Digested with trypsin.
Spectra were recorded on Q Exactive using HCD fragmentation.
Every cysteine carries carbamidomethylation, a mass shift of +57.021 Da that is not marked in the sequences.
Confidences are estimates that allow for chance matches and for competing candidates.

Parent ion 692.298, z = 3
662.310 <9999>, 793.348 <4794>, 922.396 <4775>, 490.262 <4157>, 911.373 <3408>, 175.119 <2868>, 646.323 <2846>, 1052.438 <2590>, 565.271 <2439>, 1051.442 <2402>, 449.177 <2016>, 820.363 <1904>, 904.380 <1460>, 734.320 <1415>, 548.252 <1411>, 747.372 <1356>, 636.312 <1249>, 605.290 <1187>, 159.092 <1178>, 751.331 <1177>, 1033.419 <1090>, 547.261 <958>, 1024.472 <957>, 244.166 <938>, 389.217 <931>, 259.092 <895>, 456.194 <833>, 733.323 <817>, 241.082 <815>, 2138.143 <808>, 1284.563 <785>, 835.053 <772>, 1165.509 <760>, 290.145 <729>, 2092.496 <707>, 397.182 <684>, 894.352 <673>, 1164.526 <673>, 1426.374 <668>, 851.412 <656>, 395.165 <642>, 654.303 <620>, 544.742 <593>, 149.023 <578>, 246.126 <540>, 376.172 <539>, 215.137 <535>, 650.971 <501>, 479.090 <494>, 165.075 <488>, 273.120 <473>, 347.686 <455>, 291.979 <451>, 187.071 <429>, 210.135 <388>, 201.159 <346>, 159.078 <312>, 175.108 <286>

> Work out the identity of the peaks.
y1 +R (175.119), y2 +D (290.145), y3 +V (389.217), y4 +T (490.262), y5 +D (605.290), y6 +G (662.310), y7 +M (793.348), y7^2+ (397.182), y8 +E (922.396), y9 +E (1051.442), y10 +L (1164.526), b3 +QHE (395.165), b5 +AV (565.271), b6 +A (636.312), b7 +D (751.331), b7^2+ (376.172), b8 +C (911.373), b8^2+ (456.194), b9 +L (1024.472), y2-NH3 (273.120), y8-H2O (904.380), y9-H2O (1033.419), b4-NH3 (449.177), b5-H2O (547.261), b5-NH3 (548.252), b7-H2O (733.323), b7-NH3 (734.320), b8-NH3 (894.352), int AD-CO (159.078), int AD (187.071), int EE-H2O (241.082), int EE (259.092), y9 13C (1052.438)

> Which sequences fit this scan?
QHEAVADCLEEMGDTVDR, 0.99

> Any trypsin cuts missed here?
There are none.